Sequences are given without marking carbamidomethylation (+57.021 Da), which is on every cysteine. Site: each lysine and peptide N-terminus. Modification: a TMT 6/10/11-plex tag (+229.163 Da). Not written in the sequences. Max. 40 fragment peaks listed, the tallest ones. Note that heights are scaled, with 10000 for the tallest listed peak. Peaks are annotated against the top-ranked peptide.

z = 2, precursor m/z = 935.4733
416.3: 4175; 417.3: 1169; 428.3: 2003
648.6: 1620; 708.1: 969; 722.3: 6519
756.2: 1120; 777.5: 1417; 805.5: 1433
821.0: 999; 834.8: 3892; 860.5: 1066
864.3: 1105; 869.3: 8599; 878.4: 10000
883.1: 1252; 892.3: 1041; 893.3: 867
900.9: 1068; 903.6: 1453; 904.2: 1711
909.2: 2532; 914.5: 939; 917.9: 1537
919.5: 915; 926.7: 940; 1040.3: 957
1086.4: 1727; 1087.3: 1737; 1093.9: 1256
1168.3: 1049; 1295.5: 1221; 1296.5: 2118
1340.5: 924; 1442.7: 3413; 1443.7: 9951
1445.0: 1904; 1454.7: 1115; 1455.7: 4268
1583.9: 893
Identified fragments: y4 428.3 | y12 1454.7 | b2 416.3 | b6 892.3 | b9 1295.5 | b9++ 648.6 | b10 1442.7 | b10++ 722.3 | b12++ 834.8 | b13++ 878.4 | prec-H2O++ 926.7 | b2 isotope 417.3
Potential peptides:
1) ADPHLEFQQFPQSP: 90%
Mods: only the fixed ones; Formula: C83[13C]4H125N20[15N]O25; Intensity explained: 40%; From protein: Proton-coupled folate transporter (SLC46A1, Q96NT5); Residues: 446-459; Stretches of unproven order: A1-D2, P3-E6, F7-Q9, P11-Q12

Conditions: organism=Homo sapiens. Experimental condition: run type: fraction series; material: hiPSC-derived pancreatic endocrine cells and adult pancreatic islets (mixed in TMT pool); extract: basic pH reversed-phase peptide fraction. Proteolysis: trypsin. Tandem mass spectra were obtained on Orbitrap Fusion by means of CID fragmentation. Fragment masses are of low resolution, good to about 0.5 m/z.